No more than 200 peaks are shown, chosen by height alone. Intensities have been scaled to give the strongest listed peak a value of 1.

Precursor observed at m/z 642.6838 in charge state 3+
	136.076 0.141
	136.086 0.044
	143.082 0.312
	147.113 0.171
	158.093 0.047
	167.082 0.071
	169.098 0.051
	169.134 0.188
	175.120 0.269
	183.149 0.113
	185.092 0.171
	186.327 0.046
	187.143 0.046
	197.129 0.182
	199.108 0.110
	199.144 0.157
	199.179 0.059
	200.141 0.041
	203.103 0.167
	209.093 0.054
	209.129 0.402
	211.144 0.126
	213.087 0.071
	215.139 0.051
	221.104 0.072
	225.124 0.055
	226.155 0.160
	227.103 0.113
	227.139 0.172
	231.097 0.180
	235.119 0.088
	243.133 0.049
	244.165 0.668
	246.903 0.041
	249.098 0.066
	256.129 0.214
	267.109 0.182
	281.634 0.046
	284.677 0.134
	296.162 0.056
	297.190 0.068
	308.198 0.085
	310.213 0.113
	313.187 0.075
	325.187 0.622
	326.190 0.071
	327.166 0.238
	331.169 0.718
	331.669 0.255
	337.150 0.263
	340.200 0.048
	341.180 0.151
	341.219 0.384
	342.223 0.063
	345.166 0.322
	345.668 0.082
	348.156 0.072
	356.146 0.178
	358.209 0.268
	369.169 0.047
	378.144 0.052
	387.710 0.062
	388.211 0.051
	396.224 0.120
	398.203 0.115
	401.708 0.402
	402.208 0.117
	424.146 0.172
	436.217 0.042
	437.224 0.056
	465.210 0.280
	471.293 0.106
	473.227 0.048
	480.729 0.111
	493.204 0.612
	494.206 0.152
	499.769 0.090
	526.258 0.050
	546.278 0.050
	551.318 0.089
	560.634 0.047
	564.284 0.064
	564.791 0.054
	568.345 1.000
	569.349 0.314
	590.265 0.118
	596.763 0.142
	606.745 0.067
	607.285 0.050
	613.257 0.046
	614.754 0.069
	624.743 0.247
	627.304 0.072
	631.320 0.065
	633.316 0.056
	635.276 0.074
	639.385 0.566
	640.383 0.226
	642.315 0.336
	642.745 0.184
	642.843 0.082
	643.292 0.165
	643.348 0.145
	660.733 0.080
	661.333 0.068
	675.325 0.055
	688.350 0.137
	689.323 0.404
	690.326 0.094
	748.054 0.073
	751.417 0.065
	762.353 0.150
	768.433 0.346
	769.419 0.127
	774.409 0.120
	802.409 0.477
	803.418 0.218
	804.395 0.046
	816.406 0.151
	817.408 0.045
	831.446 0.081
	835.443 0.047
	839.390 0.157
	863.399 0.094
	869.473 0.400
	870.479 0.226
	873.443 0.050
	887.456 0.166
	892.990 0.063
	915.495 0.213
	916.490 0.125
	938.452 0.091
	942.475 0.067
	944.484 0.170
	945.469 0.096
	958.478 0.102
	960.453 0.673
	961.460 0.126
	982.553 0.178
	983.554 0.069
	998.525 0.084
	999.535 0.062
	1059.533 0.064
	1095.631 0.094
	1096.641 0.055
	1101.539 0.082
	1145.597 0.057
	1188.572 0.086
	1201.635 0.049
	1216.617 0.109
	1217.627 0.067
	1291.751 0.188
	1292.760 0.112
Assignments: 143.08: b2, 147.11: y1, 226.16: y2-H2O, 227.14: y2-NH3, 244.17: y2, 284.68: y5²⁺, 310.21: int PVL, 325.19: int PLN, 326.19: int PLN M+1, 340.20: y3-H2O, 341.18: y3-NH3, 356.15: int PEE, 358.21: y3, 396.22: int APLN, 471.29: y4, 493.20: int PEEH, 494.21: int PEEH M+1, 551.32: y5-NH3, 568.35: y5, 569.35: y5 M+1, 607.29: a6, 635.28: b6, 639.39: y6, 640.38: y6 M+1, 689.32: int PEEHPV, 690.33: int PEEHPV M+1, 768.43: y7, 835.44: y15-NH3²⁺, 869.47: y8, 870.48: y8 M+1, 916.49: a9, 944.48: b9, 982.55: y9, 983.55: y9 M+1, 1095.63: y10, 1096.64: y10 M+1, 1291.75: y12, 1292.76: y12 M+1
Candidate: AAPEEHPVLLTEAPLNPK
Posterior probability: 99%
PTMs: none
Formula: C87H140N22O27
Calculated mass: 1925.0258 Da
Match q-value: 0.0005
From protein: Actin-1 (ACT1, Q8I4X0)
Protein positions: 97-114
Organism: Plasmodium falciparum
Precursor neutral mass: 1925.030 Da
Order not fixed by the main ion series: P3-H6, P7-V8

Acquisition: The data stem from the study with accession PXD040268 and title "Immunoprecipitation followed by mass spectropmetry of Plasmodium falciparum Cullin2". Source species: Plasmodium falciparum 3D7. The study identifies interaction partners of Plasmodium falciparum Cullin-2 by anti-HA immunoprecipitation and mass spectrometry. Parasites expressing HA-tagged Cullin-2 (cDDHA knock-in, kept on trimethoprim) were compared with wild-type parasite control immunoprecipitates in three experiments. Sample details: material: asexual blood-stage parasites (saponin-isolated); extract: anti-HA immunoprecipitate. Proteins were subjected to digestion with trypsin. Instrument = Q Exactive HF; fragmentation = HCD.